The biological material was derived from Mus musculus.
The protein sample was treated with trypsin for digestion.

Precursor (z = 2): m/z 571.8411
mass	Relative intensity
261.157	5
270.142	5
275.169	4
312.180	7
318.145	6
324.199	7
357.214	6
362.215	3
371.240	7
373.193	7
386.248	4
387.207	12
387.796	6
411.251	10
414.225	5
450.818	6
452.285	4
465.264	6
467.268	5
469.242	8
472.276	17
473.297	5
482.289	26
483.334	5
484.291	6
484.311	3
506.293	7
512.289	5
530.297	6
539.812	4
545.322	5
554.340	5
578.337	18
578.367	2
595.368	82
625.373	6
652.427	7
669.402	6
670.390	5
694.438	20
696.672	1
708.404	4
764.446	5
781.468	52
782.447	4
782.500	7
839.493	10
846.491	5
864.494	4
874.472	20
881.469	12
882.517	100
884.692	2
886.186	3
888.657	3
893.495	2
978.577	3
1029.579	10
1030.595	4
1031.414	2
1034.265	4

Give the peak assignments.
b2 (261.16) | y2 (312.18) | y3 (411.25) | y4-NH3 (465.26) | y4 (482.29) | y9-H2O++ (506.29) | b5-H2O (530.30) | y5-NH3 (578.34) | y5 (595.37) | y6 (694.44) | y7-NH3 (764.45) | y7 (781.47) | y8-H2O (864.49) | y8 (882.52) | y9 (1029.58)

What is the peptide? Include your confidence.
LFTSVIAVHR
ID confidence: almost certain

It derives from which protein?
BBSome complex member BBS5 (Bbs5, Q9CZQ9), residues 120 to 129.

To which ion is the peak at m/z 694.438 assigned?
For m/z 694.438, the assignment is y6: the last 6 residues (VIAVHR), charge 1+.